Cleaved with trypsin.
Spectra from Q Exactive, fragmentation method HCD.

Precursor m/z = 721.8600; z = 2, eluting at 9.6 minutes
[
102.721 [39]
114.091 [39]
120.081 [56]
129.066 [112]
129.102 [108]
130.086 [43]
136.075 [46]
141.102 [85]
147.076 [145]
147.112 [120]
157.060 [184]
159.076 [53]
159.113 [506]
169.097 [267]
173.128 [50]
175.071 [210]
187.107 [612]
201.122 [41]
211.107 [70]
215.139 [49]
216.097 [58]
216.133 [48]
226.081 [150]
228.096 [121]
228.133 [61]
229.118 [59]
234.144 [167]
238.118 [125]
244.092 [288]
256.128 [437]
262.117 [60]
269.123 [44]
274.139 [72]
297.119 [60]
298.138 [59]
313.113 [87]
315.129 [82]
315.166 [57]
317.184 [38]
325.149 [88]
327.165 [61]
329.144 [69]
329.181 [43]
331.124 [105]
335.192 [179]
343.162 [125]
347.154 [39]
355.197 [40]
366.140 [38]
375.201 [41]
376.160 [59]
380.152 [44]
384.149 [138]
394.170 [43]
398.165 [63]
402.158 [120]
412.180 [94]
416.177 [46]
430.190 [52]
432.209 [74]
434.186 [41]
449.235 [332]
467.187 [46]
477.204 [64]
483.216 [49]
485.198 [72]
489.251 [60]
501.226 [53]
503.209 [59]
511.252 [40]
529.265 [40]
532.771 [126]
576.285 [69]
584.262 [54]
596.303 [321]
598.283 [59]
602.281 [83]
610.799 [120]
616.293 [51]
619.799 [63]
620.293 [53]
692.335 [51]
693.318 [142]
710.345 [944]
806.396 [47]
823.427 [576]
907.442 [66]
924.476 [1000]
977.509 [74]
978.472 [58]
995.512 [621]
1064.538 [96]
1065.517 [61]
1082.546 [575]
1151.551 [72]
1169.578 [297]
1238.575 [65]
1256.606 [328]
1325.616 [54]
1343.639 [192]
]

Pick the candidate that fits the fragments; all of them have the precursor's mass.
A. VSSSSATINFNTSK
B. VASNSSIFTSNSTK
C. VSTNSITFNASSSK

Candidate A.

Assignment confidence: 99%
Labelled peaks: 147.112 y1 | 234.144 y2 | 335.192 y3 | 449.235 y4 | 596.303 y5 | 710.345 y6 | 823.427 y7 | 924.476 y8 | 995.512 y9 | 1082.546 y10 | 1169.578 y11 | 1256.606 y12 | 1343.639 y13 | 187.107 b2 | 274.139 b3 | 620.293 b7 | 129.102 y1-H2O | 130.086 y1-NH3 | 216.133 y2-H2O | 317.184 y3-H2O | 432.209 y4-NH3 | 692.335 y6-H2O | 693.318 y6-NH3 | 806.396 y7-NH3 | 907.442 y8-NH3 | 977.509 y9-H2O | 489.251 y9-H2O++ | 1064.538 y10-H2O | 1065.517 y10-NH3 | 532.771 y10-H2O++ | 576.285 y11-H2O++ | 619.799 y12-H2O++ | 169.097 b2-H2O | 256.128 b3-H2O | 343.162 b4-H2O | 430.190 b5-H2O | 501.226 b6-H2O | 602.281 b7-H2O | 159.113 a2 | 147.076 int(SS-CO) | 157.060 int(SS-H2O) | 159.076 int(SA) | 175.071 int(SS) | 215.139 int(TI) | 216.097 int(NT) | 228.133 int(IN) | 262.117 int(NF) | 329.181 int(TIN) | 347.154 int(SSAT) | 375.201 int(INF) | 376.160 int(NFN) | 120.081 F immonium